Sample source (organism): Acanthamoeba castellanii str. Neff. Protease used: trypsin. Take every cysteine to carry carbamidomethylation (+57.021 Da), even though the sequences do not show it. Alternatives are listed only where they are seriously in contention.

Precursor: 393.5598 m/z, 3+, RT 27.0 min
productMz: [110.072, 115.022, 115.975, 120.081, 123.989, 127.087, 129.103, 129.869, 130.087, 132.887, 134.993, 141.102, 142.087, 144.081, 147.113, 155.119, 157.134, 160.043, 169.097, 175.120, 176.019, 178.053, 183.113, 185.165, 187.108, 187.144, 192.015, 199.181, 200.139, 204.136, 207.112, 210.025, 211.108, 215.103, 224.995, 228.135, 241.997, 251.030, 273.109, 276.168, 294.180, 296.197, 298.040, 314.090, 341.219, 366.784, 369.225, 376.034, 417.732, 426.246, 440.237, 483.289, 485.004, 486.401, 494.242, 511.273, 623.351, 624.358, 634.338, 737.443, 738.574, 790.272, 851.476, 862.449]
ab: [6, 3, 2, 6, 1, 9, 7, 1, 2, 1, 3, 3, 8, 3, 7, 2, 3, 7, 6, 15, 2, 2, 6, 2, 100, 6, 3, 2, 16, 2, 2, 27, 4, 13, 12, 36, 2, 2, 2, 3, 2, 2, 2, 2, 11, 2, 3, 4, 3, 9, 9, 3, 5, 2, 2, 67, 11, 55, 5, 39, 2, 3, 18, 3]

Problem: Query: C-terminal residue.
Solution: Arginine [R].

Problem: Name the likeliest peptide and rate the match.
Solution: DVINLLAQHR - very strong, 99%

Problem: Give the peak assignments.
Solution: 175.120 [y1] | 440.237 [y3] | 511.273 [y4] | 624.358 [y5] | 737.443 [y6] | 369.225 [y6 2+] | 426.246 [y7 2+] | 215.103 [b2] | 494.242 [y4-NH3] | 417.732 [y7-NH3 2+] | 187.108 [a2] | 200.139 [int IN-CO] | 228.135 [int IN] | 341.219 [int INL] | 110.072 [imm H]

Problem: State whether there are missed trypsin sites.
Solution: No missed cleavages.

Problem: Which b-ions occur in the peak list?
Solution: b2.

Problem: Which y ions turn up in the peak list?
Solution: y1, y3, y4, y5, y6 and y7.